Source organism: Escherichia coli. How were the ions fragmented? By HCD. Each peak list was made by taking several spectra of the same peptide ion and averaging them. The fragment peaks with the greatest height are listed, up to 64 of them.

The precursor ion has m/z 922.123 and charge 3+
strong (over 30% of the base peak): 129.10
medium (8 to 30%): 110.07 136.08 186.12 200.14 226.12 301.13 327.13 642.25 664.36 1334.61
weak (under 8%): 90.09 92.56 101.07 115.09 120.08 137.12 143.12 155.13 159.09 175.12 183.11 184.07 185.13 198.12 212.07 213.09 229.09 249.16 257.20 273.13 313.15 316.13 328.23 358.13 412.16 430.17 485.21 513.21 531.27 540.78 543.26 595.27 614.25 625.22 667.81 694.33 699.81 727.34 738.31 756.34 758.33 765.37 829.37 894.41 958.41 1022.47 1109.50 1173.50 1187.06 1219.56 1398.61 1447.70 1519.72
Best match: AKKPDNWEIVGKPQSQEAYGCM[Oxidation]LR
Estimated probability: 0.90
PTMs: oxidation on M22
From protein: Glutamate/aspartate import solute-binding protein (gltI, P37902)
Residues: 216-239
Species: Escherichia coli
Order not fixed by the main ion series: A1-K2, P4-K12, P13-Q14, S15-Q16, G20-L23
Matched peaks: 101.07 (imm. Q); 136.08 (imm. Y); 159.09 (imm. W); 175.12 (y1); 183.11 (b2-NH3); 200.14 (b2); 328.23 (b3); 531.27 (y5-CH4SO); 595.27 (y5); 667.81 (y12-CH4SO++); 694.33 (y6-CH4SO); 699.81 (y12++); 758.33 (y6); 765.37 (y7-CH4SO); 829.37 (y7); 894.41 (y8-CH4SO); 958.41 (y8); 1022.47 (y9-CH4SO); 1109.50 (y10-CH4SO); 1173.50 (y10); 1334.61 (y12-CH4SO); 1398.61 (y12); 1519.72 (y14-CH4SO)